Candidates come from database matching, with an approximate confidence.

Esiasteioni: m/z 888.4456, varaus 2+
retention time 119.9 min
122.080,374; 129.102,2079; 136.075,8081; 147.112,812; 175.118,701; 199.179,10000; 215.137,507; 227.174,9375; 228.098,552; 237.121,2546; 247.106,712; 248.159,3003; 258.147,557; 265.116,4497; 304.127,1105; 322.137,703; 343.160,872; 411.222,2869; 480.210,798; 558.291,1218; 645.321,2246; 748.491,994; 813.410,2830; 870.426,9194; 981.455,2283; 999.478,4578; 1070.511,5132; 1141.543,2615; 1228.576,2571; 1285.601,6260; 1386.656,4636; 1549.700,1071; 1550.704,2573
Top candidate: LIYTGSAAEGPASFYTK
Confidence in the match: high, 99%
Other candidates: none found
Modified residues: none; Molecular formula: C82H122N18O26; Calculated monoisotopic mass: 1774.8778 Da; Share of listed intensity explained: 92%; Precursor neutral mass: 1774.877 Da
Annotation: 129.102 [y_1-H2O], 136.075 [imm Y], 147.112 [y_1], 199.179 [a_2], 227.174 [b_2], 237.121 [internal YT-CO], 247.106 [internal YT-H2O], 248.159 [y_2], 265.116 [internal YT], 304.127 [internal YTG-H2O], 322.137 [internal YTG], 411.222 [y_3], 558.291 [y_4], 645.321 [y_5], 813.410 [y_7], 870.426 [y_8], 981.455 [y_9-H2O], 999.478 [y_9], 1070.511 [y_10], 1141.543 [y_11], 1228.576 [y_12], 1285.601 [y_13], 1386.656 [y_14], 1549.700 [y_15]

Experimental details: Shipboard incubation experiments with natural coastal Antarctic phytoplankton communities tested whether zinc, iron and vitamin B12 limit growth. Seawater was amended with iron, zinc, B12, combinations, or the iron chelator desferrioxamine B, and the biomass was analysed by metaproteomics to detect zinc and iron stress proteins. Experimental condition: organism: marine phytoplankton community (marine metagenome); material: seawater particulate biomass on GFF filter; setting: coastal Antarctic surface ocean, shipboard incubation. The peptides come from proteins digested with trypsin. Spectra from Orbitrap Fusion.